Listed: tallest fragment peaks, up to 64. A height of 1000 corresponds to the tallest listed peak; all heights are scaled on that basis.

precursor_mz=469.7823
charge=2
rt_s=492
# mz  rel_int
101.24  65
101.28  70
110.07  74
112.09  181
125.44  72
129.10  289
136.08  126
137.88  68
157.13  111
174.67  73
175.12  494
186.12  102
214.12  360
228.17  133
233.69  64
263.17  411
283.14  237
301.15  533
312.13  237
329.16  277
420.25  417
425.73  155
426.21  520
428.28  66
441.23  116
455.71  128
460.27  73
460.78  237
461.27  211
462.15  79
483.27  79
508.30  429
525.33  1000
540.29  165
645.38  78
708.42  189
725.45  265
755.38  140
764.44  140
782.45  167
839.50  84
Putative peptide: VNSLPPRR [0.99]
Elemental formula: C40H71N15O11
Monoisotopic mass: 937.5457 Da
Mass error: +4.6 ppm
Share of listed intensity explained: 61%
Bonds covered: 6 of 7
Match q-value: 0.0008
Interpreted peaks: 112.09 -> immonium R-NH3, 175.12 -> y(1)+, 186.12 -> a(2)+, 214.12 -> b(2)+, 263.17 -> y(4)++, 283.14 -> b(3)-H2O+, 301.15 -> b(3)+, 420.25 -> y(7)++, 428.28 -> y(3)+, 460.78 -> p-H2O++, 461.27 -> p-NH3++, 508.30 -> y(4)-NH3+, 525.33 -> y(4)+, 708.42 -> y(6)-NH3+, 725.45 -> y(6)+, 764.44 -> b(7)+

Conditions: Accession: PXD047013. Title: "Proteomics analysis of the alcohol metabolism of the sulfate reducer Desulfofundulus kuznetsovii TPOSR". Biological source: Desulfofundulus sp. TPOSR. Recorded for this sample: strain: TPOSR (DSM 110707); genome: GCF_011393055.1; material: cells; treatment: lactate (20 mM) as electron donor; time: mid-exponential phase. Proteins were subjected to digestion with trypsin. Instrument and fragmentation method: Orbitrap Exploris 480, HCD.